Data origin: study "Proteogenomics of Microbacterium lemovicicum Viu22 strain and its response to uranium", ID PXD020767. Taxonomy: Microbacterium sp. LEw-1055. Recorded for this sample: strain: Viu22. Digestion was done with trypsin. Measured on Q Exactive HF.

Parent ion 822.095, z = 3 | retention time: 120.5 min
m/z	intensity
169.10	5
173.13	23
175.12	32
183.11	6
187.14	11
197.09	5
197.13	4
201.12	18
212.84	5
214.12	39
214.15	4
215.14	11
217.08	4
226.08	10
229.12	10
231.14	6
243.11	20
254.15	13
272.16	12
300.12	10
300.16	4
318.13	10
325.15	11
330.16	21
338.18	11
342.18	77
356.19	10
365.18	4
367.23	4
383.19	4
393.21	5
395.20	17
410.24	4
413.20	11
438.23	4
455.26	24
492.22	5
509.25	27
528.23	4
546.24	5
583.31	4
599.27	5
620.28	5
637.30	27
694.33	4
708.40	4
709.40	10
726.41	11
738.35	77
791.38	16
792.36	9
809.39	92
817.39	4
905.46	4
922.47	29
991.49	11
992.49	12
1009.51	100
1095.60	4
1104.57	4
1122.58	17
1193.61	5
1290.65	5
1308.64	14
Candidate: VNQIGTLSETLDAISLATQNGYR, 0.99
Molecular formula: C105H174N30O38
Calculated mass: 2463.2605 Da
Intensity explained: 91%
Neutral mass: 2463.263 Da
Residues whose order the peaks leave open: V1-N2, G5-L7, S8-L11
Peak assignments: y1 at 175.12; y2 at 338.18; y3 at 395.20; y4 at 509.25; y5 at 637.30; y6 at 738.35; y7 at 809.39; y8 at 922.47; y9 at 1009.51; y10 at 1122.58; y11 at 1193.61; y12 at 1308.64; b2 at 214.12; b3 at 342.18; b4 at 455.26; b7 at 726.41; y4-NH3 at 492.22; y5-NH3 at 620.28; y7-H2O at 791.38; y7-NH3 at 792.36; y8-NH3 at 905.46; y9-H2O at 991.49; y9-NH3 at 992.49; y10-H2O at 1104.57; y12-H2O at 1290.65; b2-NH3 at 197.09; b3-NH3 at 325.15; b4-NH3 at 438.23; b7-H2O at 708.40; b7-NH3 at 709.40; internal-LS-CO at 173.13; internal-LS-H2O at 183.11; internal-TL-CO at 187.14; internal-TL-H2O at 197.13; internal-LS at 201.12; internal-TL at 215.14; internal-SE at 217.08; internal-LD at 229.12; internal-NQ at 243.11; internal-IGT-H2O at 254.15; internal-IGT at 272.16; internal-SET-H2O at 300.12; internal-LDA at 300.16; internal-SET at 318.13; internal-LSE at 330.16; internal-NQI at 356.19